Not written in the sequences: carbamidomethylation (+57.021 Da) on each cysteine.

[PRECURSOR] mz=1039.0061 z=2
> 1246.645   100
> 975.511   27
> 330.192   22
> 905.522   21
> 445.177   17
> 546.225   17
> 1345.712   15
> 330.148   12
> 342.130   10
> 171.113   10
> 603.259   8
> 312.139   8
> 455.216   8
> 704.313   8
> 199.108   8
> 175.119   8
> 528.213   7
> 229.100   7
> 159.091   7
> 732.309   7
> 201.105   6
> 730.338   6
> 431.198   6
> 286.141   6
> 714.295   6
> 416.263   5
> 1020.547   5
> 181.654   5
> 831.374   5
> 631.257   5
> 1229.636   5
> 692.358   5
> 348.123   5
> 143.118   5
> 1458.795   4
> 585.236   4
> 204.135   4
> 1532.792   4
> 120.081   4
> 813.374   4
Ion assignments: 175.12 y1, 416.26 y4, 905.52 y8, 1020.55 y9, 1246.65 y11, 1345.71 y12, 199.11 b2, 330.15 b3, 431.20 b4, 546.23 b5, 732.31 b6, 831.37 b7, 312.14 b3-H2O, 528.21 b5-H2O, 714.30 b6-H2O, 171.11 a2, 704.31 a6, 201.11 internal PM-CO, 229.10 internal PM, 342.13 internal PED, 348.12 internal MTD, 445.18 internal PMTD, 455.22 internal PEDI, 631.26 internal PMTDW, 730.34 internal PEDIFQ, 120.08 imm F, 159.09 imm W
Matches:
  TPMTDWVPEDIFQTALGR [99%]
Chemical formula: C93H141N23O29S; Calculated mass: 2075.9986 Da; Mass error: -0.5 ppm; Explained intensity: 75%; Taxon: Mycobacterium tuberculosis; Neutral mass: 2075.998 Da; Order taken from the database: T1-P2, P8-E9, I11-T14, A15-G17

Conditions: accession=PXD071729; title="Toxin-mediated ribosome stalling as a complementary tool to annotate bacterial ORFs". Biological source: Mycobacterium tuberculosis H37Rv. Protein cleavage by trypsin. Instrument for these spectra: Orbitrap Eclipse.